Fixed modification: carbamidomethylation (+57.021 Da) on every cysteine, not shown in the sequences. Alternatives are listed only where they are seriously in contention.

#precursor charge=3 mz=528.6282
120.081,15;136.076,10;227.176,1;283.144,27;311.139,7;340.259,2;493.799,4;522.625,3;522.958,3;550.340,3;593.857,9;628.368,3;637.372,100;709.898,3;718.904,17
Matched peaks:
| m/z | ion |
|---|---|
| 493.799 | y8++ |
| 550.340 | y9++ +L |
| 593.857 | y10++ +S |
| 637.372 | y11++ +S |
| 718.904 | y12++ +Y |
| 311.139 | b2+ +FY |
| 628.368 | y11-H2O++ |
| 709.898 | y12-H2O++ |
| 283.144 | a2+ |
| 522.625 | precursor-H2O+++ |
| 120.081 | immonium F |
| 136.076 | immonium Y |
| 522.958 | precursor-H2O+++ isotope |
Assignment: FYSSLFALVRQPR (90%)
PTMs: none | Chemical formula: C75H114N20O18 | Monoisotopic mass: 1582.8620 Da | Precursor error: +0.5 ppm | Matched intensity: 99% | Order not fixed by the main ion series: F6-R13

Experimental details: Sample details: run type: standard. Fragmentation: HCD. No biological sample was used; the peptides were synthesised.